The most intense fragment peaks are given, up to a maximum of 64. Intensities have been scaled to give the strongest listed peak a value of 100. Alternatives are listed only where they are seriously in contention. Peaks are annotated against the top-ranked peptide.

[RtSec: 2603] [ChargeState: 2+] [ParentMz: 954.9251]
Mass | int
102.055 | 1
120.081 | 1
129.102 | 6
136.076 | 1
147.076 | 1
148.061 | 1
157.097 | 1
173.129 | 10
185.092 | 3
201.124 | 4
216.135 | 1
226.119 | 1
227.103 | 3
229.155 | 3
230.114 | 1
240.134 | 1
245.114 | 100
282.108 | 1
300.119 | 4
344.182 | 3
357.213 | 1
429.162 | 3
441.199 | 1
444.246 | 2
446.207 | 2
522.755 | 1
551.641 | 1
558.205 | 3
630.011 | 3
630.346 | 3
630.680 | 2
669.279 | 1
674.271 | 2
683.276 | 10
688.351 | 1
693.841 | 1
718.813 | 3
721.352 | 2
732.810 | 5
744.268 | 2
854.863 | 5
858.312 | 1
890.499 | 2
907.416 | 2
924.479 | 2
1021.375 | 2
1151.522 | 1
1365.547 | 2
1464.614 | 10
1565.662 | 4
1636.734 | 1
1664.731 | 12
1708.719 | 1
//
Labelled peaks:
102.055 immonium E
136.076 immonium Y
148.061 y1+
157.097 int. PS-CO
173.129 a2+
185.092 int. PS
201.124 b2+
216.135 int. SK
227.103 y2-H2O+
245.114 y2+
282.108 int. PSD-H2O
300.119 int. PSD
344.182 y3+
357.213 int. KEV
429.162 int. PSDE
444.246 int. SKEV
558.205 int. PSDEE
688.351 y6+
718.813 b13++
854.863 y15++
1151.522 y10+
1565.662 b14+
1636.734 a15+
1664.731 b15+
1708.719 y15+
Best match: SLPSDEEGENYSKEVPE
Confidence: strong, 90%
Formula: C80H121N19O35
Calculated monoisotopic mass: 1907.8272 Da
Precursor mass error: +4.4 ppm
Intensity explained: 70%
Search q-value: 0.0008
Source protein: Proenkephalin-A (Penk, P22005)
Organism: Mus musculus

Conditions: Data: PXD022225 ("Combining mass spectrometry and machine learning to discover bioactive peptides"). The sample derives from Mus musculus. The sample: material: brain; strain: C57BL/KS; genotype: Lepr db/+; health: lean control; time: age 15 weeks. Digestion: none; peptides measured without protease treatment. MS2 fragmentation method: HCD.